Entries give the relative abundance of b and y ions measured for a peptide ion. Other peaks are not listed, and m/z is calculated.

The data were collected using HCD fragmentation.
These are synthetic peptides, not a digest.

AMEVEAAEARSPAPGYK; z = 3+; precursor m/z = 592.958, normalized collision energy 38
```
147.113 -> 0.310 y1
203.085 -> 0.590 b2
310.176 -> 0.260 y2
332.127 -> 0.250 b3
367.198 -> 0.160 y3
431.196 -> 0.010 b4
464.250 -> 1.000 y4
473.759 -> 0.140 y9^2
535.287 -> 0.050 y5
538.280 -> 0.050 y10^2
573.799 -> 0.160 y11^2
609.317 -> 0.280 y12^2
632.340 -> 0.070 y6
673.839 -> 0.370 y13^2
719.372 -> 0.070 y7
723.373 -> 0.210 y14^2
787.894 -> 0.120 y15^2
875.473 -> 0.070 y8
946.510 -> 0.220 y9
1075.553 -> 0.140 y10
1146.590 -> 0.210 y11
1217.627 -> 0.220 y12
1346.670 -> 0.140 y13
```

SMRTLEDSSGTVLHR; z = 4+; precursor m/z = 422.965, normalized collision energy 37
```
156.593 -> 0.020 y2^2
175.119 -> 0.740 y1
188.094 -> 0.030 b3^2
213.135 -> 0.080 y3^2
219.080 -> 0.030 b2
262.669 -> 0.070 y4^2
312.178 -> 0.500 y2
313.193 -> 0.090 y5^2
341.703 -> 0.070 y6^2
375.181 -> 0.270 b3
385.219 -> 0.100 y7^2
405.211 -> 0.020 y11^3
425.262 -> 1.000 y3
476.229 -> 0.330 b4
524.330 -> 0.470 y4
589.313 -> 0.260 b5
625.378 -> 0.190 y5
682.399 -> 0.430 y6
718.355 -> 0.080 b6
769.432 -> 0.240 y7
833.382 -> 0.130 b7
856.464 -> 0.090 y8
```

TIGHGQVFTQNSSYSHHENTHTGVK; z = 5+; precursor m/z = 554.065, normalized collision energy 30
```
147.113 -> 0.150 y1
215.139 -> 0.130 b2
297.653 -> 0.050 b6^2
303.203 -> 0.100 y3
347.188 -> 0.060 b7^2
404.250 -> 0.230 y4
420.722 -> 0.060 b8^2
443.225 -> 0.070 y8^2
471.246 -> 0.130 b9^2
499.567 -> 0.060 y13^3
511.754 -> 0.250 y9^2
528.578 -> 0.140 y14^3
541.309 -> 0.060 y5
580.284 -> 0.280 y10^2
594.299 -> 0.420 b6
609.279 -> 0.150 y16^3
623.800 -> 0.320 y11^2
642.961 -> 0.040 y17^3
693.368 -> 0.710 b7
705.331 -> 0.420 y12^2
748.847 -> 0.640 y13^2
756.400 -> 0.120 y7
788.356 -> 0.040 b21^3
792.363 -> 0.660 y14^2
849.385 -> 1.000 y15^2
885.442 -> 0.170 y8
913.414 -> 0.140 y16^2
963.938 -> 0.060 y17^2
1022.501 -> 0.200 y9
```

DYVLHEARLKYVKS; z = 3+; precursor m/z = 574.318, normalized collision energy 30
```
106.050 -> 0.120 y1
234.145 -> 0.300 y2
279.098 -> 1.000 b2
333.213 -> 0.040 y3
378.166 -> 0.440 b3
379.179 -> 0.080 b6^2
447.282 -> 0.040 y7^2
482.801 -> 0.140 y8^2
491.250 -> 0.060 b4
492.749 -> 0.040 b8^2
496.277 -> 0.060 y4
547.322 -> 0.200 y9^2
613.338 -> 0.120 b10^2
615.851 -> 0.760 y10^2
628.309 -> 0.040 b5
672.393 -> 1.000 y11^2
694.870 -> 0.140 b11^2
721.928 -> 0.820 y12^2
744.404 -> 0.280 b12^2
757.352 -> 0.060 b6
808.451 -> 0.080 b13^2
964.594 -> 0.020 y8
1093.636 -> 0.040 y9
```

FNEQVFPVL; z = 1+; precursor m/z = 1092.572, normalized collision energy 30
```
231.170 -> 0.140 y2
262.119 -> 0.680 b2
328.223 -> 0.970 y3
391.161 -> 0.780 b3
475.292 -> 1.000 y4
519.220 -> 0.900 b4
618.288 -> 0.690 b5
765.357 -> 0.200 b6
```

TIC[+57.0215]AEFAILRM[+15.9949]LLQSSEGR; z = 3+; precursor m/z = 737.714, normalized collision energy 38
```
175.119 -> 0.500 y1
215.139 -> 1.000 b2
232.140 -> 0.850 y2
361.183 -> 0.050 y3
375.170 -> 0.250 b3
448.215 -> 0.200 y4
535.247 -> 0.350 y5
653.351 -> 0.150 y11^2
663.306 -> 0.400 y6
709.893 -> 0.200 y12^2
745.411 -> 0.200 y13^2
776.390 -> 0.300 y7
818.946 -> 0.450 y14^2
883.467 -> 0.350 y15^2
889.474 -> 0.150 y8
918.985 -> 0.350 y16^2
999.001 -> 0.900 y17^2
```

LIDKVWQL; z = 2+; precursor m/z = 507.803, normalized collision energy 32
```
132.102 -> 0.290 y1
227.175 -> 0.370 b2
260.160 -> 0.140 y2
342.202 -> 0.090 b3
378.226 -> 0.030 b6^2
442.255 -> 0.100 b7^2
446.240 -> 0.270 y3
470.297 -> 0.130 b4
545.308 -> 0.040 y4
569.366 -> 0.310 b5
673.403 -> 0.090 y5
755.445 -> 0.170 b6
788.430 -> 1.000 y6
883.504 -> 0.100 b7
901.514 -> 0.210 y7
```

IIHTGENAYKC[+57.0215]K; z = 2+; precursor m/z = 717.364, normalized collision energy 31
```
147.113 -> 0.036 y1
227.175 -> 0.036 b2
307.143 -> 0.303 y2
364.234 -> 0.286 b3
435.238 -> 0.089 y3
465.282 -> 0.071 b4
535.750 -> 0.036 y9^2
598.302 -> 0.054 y4
604.280 -> 1.000 y10^2
644.311 -> 0.089 b11^2
651.346 -> 0.036 b6
660.822 -> 0.143 y11^2
669.339 -> 0.036 y5
765.389 -> 0.036 b7
783.382 -> 0.036 y6
836.426 -> 0.071 b8
912.424 -> 0.018 y7
969.446 -> 0.250 y8
999.489 -> 0.071 b9
1070.494 -> 0.375 y9
1127.584 -> 0.054 b10
1207.552 -> 0.161 y10
```

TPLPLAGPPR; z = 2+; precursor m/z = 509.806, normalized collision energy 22
```
175.119 -> 0.020 y1
199.108 -> 0.160 b2
312.192 -> 0.460 b3
354.214 -> 0.320 y7^2
369.224 -> 0.050 y3
409.245 -> 0.020 b4
410.756 -> 0.460 y8^2
426.246 -> 0.130 y4
459.282 -> 0.140 y9^2
497.283 -> 0.090 y5
522.329 -> 0.030 b5
593.366 -> 0.060 b6
610.367 -> 0.060 y6
650.387 -> 0.020 b7
707.420 -> 1.000 y7
820.504 -> 0.140 y8
```

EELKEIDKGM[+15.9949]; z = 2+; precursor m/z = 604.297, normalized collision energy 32
```
166.053 -> 0.150 y1
223.075 -> 0.310 y2
259.092 -> 0.800 b2
351.170 -> 0.270 y3
418.713 -> 0.390 y7^2
466.197 -> 0.330 y4
475.255 -> 0.390 y8^2
579.281 -> 0.490 y5
629.314 -> 0.110 b5
708.323 -> 1.000 y6
742.398 -> 0.090 b6
836.418 -> 0.420 y7
857.425 -> 0.120 b7
949.502 -> 0.200 y8
1042.542 -> 0.090 b9
```

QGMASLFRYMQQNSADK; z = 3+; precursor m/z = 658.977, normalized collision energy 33
```
147.113 -> 0.494 y1
186.087 -> 0.236 b2
262.140 -> 0.528 y2
317.128 -> 0.191 b3
333.177 -> 0.214 y3
420.209 -> 0.247 y4
527.761 -> 0.022 b9^2
534.252 -> 0.191 y5
620.791 -> 0.146 y10^2
657.310 -> 0.022 b11^2
662.310 -> 0.157 y6
694.325 -> 0.629 y11^2
750.867 -> 0.506 y12^2
790.369 -> 0.169 y7
794.383 -> 1.000 y13^2
829.901 -> 0.730 y14^2
891.451 -> 0.022 b8
895.422 -> 0.281 y15^2
914.909 -> 0.056 b16^2
921.409 -> 0.090 y8
923.932 -> 0.393 y16^2
1054.514 -> 0.045 b9
1084.473 -> 0.067 y9
1240.574 -> 0.022 y10
1387.642 -> 0.011 y11
1441.672 -> 0.045 b12
```

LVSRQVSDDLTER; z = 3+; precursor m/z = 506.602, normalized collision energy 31
```
175.119 -> 0.040 y1
213.160 -> 0.080 b2
292.679 -> 0.020 b5^2
304.162 -> 0.020 y2
405.209 -> 0.130 y3
518.293 -> 0.100 y4
584.352 -> 0.050 b5
609.807 -> 0.010 y10^2
633.320 -> 0.100 y5
653.323 -> 1.000 y11^2
683.420 -> 0.030 b6
702.857 -> 0.290 y12^2
748.347 -> 0.100 y6
770.452 -> 0.010 b7
835.379 -> 0.090 y7
885.479 -> 0.010 b8
1000.506 -> 0.040 b9
```

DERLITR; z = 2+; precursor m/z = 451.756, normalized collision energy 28
```
175.119 -> 0.070 y1
245.077 -> 0.018 b2
276.167 -> 0.018 y2
329.722 -> 0.105 y5^2
389.251 -> 0.035 y3
394.243 -> 1.000 y6^2
502.335 -> 0.053 y4
627.346 -> 0.035 b5
728.394 -> 0.035 b6
```

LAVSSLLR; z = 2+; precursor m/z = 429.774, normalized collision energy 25
```
175.119 -> 0.030 y1
185.128 -> 0.600 b2
284.197 -> 0.060 b3
288.203 -> 0.030 y2
337.713 -> 0.080 y6^2
371.229 -> 0.020 b4
401.287 -> 0.030 y3
488.319 -> 0.200 y4
575.351 -> 0.810 y5
674.420 -> 1.000 y6
745.457 -> 0.350 y7
```